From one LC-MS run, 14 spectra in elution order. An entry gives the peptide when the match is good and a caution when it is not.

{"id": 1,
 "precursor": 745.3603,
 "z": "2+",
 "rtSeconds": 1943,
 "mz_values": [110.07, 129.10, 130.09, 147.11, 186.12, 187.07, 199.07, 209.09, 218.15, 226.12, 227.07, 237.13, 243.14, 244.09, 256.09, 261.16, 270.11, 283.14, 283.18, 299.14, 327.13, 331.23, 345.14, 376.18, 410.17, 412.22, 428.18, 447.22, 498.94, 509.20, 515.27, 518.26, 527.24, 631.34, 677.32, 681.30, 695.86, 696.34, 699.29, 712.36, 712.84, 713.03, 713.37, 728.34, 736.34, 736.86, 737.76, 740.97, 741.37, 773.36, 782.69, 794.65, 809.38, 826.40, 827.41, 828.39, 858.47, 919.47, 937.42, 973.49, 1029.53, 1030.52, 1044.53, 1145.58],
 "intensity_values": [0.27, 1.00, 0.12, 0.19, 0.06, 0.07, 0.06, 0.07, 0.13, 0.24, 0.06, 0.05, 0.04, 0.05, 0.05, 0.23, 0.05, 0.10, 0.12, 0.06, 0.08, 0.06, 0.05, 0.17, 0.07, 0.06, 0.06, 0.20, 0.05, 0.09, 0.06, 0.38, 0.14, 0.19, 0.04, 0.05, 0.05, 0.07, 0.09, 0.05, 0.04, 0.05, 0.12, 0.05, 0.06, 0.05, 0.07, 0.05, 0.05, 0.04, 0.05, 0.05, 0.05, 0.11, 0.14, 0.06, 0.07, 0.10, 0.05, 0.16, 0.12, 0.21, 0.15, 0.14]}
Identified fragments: no assignments
Potential peptides: no reliable match

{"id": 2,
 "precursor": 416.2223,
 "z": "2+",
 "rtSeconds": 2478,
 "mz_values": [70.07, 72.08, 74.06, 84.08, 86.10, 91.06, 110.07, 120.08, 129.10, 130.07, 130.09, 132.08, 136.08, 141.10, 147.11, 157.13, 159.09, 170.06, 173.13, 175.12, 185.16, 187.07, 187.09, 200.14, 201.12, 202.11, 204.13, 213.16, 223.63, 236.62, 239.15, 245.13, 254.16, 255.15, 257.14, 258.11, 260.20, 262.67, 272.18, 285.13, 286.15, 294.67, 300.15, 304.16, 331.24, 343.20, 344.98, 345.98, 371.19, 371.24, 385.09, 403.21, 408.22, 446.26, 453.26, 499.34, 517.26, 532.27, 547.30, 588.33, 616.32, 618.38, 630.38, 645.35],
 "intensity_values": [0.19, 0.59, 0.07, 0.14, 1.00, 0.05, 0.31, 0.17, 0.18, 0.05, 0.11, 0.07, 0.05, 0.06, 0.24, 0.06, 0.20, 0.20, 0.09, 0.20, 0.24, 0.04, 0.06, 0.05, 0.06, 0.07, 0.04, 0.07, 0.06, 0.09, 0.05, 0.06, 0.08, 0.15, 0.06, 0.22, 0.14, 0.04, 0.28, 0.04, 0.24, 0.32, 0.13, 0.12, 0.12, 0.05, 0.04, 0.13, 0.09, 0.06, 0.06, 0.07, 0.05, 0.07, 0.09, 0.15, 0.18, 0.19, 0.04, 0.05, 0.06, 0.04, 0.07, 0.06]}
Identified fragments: no assignments
Potential peptides: no confident match
Some peaks fit a peptide that may have been co-isolated: VRM[Oxidation]NVLADALK (3+, m/z 415.90): y1 147.11, y2 260.20, y3 331.24, b3 403.21, y4 446.26, b4 517.26, b5 616.32, y6 630.38

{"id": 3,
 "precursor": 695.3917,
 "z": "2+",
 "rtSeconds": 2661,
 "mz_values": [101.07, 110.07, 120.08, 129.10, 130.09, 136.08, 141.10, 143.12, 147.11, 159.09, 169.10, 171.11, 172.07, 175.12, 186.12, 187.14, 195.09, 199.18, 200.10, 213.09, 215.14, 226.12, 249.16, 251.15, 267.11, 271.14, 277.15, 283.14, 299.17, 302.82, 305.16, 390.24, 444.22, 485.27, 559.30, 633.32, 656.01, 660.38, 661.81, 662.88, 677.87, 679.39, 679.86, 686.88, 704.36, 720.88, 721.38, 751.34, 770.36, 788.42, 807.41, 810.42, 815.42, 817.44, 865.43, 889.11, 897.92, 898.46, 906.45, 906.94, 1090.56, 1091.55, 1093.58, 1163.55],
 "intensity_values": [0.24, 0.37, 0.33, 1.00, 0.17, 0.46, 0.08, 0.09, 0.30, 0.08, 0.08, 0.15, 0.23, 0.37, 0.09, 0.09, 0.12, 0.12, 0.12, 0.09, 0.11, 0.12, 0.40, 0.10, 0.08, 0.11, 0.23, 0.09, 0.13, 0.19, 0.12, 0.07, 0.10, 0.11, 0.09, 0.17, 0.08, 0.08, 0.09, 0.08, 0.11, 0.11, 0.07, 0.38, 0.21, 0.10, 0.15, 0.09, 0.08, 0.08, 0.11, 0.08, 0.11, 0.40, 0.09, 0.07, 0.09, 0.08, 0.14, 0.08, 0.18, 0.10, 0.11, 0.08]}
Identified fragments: no assignments
Potential peptides: unknown

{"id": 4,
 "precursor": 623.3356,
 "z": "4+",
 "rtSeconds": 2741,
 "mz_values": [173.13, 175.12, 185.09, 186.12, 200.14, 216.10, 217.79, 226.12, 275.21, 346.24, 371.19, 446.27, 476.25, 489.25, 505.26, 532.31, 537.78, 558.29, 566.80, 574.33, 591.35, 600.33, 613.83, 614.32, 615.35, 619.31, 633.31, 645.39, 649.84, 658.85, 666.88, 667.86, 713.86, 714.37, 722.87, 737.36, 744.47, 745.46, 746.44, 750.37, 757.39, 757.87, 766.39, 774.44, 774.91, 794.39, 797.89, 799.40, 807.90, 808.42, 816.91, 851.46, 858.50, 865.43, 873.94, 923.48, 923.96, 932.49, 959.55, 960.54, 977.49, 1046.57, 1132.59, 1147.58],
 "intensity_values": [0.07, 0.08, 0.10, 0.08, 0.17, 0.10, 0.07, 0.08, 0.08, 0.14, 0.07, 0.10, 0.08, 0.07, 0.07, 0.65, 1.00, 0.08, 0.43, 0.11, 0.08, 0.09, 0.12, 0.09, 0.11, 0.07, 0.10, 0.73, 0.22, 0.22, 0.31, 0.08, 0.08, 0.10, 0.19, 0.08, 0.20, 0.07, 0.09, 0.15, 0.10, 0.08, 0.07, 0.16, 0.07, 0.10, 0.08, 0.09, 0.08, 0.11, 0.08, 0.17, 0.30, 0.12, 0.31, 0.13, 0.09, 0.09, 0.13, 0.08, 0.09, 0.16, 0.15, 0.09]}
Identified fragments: no assignments
Potential peptides: no peptide assigned

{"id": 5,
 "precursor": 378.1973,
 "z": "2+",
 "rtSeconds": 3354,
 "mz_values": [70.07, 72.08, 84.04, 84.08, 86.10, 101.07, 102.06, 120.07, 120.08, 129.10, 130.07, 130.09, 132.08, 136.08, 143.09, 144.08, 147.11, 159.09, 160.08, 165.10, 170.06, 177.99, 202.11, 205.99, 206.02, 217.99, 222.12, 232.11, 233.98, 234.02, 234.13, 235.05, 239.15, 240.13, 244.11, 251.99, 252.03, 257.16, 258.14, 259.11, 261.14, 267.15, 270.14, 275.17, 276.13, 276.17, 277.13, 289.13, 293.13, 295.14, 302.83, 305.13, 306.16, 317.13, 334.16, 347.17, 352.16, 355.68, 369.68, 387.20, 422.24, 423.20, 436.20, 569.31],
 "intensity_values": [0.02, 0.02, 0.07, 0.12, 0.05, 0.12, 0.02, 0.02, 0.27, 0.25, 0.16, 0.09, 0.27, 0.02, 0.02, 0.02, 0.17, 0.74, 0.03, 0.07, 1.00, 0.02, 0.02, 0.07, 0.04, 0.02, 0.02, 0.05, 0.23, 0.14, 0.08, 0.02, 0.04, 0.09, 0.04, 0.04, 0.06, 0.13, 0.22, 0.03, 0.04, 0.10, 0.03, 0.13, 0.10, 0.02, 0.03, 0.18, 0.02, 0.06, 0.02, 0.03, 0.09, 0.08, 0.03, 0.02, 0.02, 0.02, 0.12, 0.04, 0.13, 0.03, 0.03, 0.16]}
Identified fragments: no assignments
Potential peptides: unknown

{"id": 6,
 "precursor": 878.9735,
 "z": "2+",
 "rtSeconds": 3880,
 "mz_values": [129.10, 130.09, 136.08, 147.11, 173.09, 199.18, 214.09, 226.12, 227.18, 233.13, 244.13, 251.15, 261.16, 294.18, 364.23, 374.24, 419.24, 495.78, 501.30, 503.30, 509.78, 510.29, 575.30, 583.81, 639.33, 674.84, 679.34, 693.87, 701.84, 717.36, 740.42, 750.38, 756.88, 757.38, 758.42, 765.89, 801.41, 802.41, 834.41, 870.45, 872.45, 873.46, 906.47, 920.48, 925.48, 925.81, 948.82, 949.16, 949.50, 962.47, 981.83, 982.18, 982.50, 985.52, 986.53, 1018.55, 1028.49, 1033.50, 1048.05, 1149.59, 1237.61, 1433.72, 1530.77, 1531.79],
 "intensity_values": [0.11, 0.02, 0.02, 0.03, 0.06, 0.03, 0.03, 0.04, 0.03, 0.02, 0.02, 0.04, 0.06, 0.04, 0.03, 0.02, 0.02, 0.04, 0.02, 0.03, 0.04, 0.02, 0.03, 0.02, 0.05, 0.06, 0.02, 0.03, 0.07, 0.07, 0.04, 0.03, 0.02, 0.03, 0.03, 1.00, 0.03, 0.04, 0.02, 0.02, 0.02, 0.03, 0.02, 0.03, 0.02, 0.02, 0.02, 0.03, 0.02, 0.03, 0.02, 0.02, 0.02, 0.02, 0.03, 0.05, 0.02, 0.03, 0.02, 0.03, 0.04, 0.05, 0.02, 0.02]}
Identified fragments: no assignments
Potential peptides: unassigned

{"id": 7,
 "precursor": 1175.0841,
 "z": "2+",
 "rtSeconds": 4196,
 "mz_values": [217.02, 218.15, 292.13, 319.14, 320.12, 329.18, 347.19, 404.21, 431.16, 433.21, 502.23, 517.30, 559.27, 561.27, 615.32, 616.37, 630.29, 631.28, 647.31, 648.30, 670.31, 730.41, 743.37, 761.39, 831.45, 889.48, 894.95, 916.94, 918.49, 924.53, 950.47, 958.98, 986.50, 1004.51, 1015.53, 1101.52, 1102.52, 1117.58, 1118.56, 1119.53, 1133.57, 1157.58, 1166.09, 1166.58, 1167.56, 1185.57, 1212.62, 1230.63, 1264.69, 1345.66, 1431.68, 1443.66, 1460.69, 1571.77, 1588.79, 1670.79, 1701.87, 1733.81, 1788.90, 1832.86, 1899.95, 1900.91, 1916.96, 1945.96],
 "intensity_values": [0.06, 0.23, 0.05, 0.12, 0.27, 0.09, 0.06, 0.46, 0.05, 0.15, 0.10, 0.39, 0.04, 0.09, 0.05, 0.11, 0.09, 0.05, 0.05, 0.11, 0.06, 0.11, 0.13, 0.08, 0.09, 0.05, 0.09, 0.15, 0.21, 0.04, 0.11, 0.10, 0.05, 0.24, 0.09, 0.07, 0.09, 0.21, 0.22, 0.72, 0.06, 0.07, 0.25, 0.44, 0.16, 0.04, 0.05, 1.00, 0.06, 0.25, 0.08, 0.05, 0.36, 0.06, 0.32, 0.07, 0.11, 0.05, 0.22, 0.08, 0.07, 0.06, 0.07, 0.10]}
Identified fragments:
  218.15 y2
  347.19 y3
  404.21 y4
  517.30 y5
  616.37 y6
  730.41 y7
  831.45 y8
  918.49 y9
  1133.57 y11
  1230.63 y12
  1345.66 y13
  1460.69 y14
  1588.79 y15
  1701.87 y16
  1788.90 y17
  894.95 y17^2
  1916.96 y18
  958.98 y18^2
  1015.53 y19^2
  1117.58 y21^2
  319.14 b3
  647.31 b6
  1118.56 b10
  329.18 y3-H2O
  1212.62 y12-H2O
  1443.66 y14-NH3
  1571.77 y15-NH3
  1899.95 y18-NH3
  950.47 y18-NH3^2
  630.29 b6-NH3
  743.37 b7-NH3
  986.50 b9-NH3
  1166.09 parent-NH3^2
Potential peptides: {"NGFIQSLKDDPSQSTNVLGEAK isolated at M+1": "very likely"}
Elemental formula: C100H162N28O37 | Backbone bonds with an ion: 18 of 21

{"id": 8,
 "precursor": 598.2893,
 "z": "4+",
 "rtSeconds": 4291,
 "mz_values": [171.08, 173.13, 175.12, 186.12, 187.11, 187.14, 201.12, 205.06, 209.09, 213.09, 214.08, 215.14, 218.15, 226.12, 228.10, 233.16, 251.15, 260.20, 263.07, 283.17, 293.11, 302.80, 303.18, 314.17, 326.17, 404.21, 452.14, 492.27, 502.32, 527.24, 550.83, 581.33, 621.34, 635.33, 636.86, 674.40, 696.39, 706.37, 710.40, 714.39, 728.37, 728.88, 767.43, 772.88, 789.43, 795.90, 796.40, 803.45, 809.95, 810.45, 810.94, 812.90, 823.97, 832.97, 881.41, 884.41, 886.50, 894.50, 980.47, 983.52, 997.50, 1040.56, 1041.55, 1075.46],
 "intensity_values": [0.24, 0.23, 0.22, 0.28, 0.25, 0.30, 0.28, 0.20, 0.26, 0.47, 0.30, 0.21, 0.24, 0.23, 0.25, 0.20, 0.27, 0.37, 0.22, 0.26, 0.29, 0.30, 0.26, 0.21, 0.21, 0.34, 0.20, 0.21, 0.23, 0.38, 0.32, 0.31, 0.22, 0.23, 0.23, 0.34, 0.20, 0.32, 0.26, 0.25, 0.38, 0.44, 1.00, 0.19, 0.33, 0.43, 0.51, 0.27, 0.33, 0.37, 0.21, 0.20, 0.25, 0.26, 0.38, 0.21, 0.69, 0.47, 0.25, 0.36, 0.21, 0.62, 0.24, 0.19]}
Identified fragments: no assignments
Potential peptides: unknown

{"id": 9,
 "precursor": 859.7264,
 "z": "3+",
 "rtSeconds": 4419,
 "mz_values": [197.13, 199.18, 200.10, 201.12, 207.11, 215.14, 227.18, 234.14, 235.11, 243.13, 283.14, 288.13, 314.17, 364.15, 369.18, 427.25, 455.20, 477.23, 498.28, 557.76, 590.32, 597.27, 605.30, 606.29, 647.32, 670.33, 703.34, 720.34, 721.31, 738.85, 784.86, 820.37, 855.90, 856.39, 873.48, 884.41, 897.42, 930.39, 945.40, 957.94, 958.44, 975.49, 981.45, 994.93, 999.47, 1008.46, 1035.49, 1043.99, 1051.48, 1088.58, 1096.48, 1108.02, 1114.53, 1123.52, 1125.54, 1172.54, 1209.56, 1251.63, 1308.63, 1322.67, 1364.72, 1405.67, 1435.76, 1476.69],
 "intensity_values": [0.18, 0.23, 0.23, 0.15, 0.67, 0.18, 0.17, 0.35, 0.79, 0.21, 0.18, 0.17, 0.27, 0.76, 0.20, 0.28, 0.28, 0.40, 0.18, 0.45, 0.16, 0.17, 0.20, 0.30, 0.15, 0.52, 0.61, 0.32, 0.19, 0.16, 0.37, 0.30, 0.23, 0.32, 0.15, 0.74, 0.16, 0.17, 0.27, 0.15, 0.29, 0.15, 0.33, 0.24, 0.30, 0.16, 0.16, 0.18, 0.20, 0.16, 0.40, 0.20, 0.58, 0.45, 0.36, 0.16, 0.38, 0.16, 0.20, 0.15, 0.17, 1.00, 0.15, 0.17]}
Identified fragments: no assignments
Potential peptides: not identified

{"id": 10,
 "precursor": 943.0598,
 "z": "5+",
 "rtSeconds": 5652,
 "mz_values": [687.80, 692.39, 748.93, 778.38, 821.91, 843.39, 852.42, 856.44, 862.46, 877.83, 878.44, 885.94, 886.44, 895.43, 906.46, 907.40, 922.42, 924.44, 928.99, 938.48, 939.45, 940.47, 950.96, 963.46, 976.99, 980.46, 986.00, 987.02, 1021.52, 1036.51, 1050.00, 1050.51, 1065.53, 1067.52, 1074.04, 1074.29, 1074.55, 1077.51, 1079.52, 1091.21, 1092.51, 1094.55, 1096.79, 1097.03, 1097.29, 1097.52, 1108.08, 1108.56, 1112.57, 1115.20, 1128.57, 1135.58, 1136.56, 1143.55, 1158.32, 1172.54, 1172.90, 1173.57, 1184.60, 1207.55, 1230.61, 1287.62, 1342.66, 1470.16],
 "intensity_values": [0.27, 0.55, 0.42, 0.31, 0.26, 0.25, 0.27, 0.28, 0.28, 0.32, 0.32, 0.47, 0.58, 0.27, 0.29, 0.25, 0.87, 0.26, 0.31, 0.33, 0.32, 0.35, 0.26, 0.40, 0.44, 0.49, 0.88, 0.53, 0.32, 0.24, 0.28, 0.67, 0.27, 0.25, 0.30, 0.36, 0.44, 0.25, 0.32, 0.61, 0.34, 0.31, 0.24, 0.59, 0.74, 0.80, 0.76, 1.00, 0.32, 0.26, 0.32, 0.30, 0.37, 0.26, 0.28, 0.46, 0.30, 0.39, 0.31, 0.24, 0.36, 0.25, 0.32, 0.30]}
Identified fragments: no assignments
Potential peptides: no confident match

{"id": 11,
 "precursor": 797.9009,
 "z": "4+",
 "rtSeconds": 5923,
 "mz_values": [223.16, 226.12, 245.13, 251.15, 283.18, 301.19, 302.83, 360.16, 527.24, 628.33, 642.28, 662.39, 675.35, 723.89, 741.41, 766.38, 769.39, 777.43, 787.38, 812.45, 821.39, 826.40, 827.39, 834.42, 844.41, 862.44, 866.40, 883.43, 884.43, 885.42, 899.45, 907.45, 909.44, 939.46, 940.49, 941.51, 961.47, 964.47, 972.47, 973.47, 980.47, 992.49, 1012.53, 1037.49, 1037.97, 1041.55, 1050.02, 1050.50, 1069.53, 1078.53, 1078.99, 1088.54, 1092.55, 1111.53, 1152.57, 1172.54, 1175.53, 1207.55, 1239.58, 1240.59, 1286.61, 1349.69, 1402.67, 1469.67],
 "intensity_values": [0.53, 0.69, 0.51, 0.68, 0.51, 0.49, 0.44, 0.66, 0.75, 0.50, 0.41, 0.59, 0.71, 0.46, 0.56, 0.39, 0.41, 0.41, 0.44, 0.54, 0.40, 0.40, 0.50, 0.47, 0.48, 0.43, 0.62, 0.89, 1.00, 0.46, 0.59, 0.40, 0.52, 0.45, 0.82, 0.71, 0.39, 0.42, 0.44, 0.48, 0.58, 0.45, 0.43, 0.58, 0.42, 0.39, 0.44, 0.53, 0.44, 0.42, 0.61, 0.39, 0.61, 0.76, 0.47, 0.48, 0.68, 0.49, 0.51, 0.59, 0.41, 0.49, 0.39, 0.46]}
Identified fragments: no assignments
Potential peptides: no confident match

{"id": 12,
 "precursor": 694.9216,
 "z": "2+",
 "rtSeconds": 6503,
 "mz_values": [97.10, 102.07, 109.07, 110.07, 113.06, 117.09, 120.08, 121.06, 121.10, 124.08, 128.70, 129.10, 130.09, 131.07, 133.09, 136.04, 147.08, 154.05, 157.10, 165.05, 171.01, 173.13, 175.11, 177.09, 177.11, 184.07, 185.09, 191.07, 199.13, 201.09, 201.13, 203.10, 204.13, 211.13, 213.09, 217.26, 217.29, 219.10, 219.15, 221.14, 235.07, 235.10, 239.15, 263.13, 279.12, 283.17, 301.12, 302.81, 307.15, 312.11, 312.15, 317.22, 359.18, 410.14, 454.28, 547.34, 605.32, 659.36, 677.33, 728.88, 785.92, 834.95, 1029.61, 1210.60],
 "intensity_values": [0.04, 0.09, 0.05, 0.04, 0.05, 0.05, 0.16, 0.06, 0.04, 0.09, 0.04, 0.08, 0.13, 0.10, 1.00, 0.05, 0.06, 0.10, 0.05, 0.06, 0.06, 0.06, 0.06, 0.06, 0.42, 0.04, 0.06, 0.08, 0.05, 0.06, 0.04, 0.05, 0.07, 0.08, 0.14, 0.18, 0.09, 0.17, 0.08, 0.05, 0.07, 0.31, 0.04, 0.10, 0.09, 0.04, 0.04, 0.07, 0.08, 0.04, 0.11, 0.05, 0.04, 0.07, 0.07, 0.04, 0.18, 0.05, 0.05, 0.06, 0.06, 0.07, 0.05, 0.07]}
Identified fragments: no assignments
Potential peptides: none found

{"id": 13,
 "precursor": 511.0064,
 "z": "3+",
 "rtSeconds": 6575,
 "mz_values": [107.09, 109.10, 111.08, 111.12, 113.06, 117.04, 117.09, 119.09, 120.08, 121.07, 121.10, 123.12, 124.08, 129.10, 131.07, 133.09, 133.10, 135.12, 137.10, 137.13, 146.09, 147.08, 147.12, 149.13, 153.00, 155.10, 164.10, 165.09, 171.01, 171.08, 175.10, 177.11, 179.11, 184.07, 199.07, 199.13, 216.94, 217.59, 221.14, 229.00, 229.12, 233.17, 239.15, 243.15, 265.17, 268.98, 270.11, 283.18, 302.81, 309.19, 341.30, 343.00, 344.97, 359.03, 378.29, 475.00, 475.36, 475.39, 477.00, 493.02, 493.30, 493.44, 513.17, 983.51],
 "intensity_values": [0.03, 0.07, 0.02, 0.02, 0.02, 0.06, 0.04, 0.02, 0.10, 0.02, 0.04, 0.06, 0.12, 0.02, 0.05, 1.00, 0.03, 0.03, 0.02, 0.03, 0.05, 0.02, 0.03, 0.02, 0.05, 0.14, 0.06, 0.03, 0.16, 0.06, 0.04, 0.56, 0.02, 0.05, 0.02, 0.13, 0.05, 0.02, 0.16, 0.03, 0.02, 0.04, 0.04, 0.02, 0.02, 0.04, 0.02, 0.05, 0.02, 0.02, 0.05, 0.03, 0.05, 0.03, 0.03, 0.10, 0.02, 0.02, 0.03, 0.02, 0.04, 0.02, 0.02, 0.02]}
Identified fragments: no assignments
Potential peptides: not identified

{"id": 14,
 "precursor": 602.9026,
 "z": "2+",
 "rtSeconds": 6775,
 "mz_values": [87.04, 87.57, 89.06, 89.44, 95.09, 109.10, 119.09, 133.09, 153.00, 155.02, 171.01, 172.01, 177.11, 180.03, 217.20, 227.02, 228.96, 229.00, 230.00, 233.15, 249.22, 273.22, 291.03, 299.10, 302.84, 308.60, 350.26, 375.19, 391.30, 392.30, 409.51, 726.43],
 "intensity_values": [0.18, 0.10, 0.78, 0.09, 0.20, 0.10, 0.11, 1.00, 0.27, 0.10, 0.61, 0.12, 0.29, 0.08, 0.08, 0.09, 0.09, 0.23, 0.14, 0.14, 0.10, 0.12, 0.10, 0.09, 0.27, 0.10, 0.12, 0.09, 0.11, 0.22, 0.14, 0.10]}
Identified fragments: no assignments
Potential peptides: unidentified

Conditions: Species: Mus musculus. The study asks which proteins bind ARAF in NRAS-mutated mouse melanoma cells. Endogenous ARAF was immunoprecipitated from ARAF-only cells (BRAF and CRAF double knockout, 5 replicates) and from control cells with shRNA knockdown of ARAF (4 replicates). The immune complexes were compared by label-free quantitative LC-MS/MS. Sample details: strain: NRAS-mutated mouse melanoma cells; material: cultured melanoma cells; medium: HAM F-12 with 10% fetal bovine serum; extract: anti-ARAF immunoprecipitation, on-bead tryptic digest. Digestion protease: trypsin. Instrument: Q Exactive HF-X (fragmentation by HCD).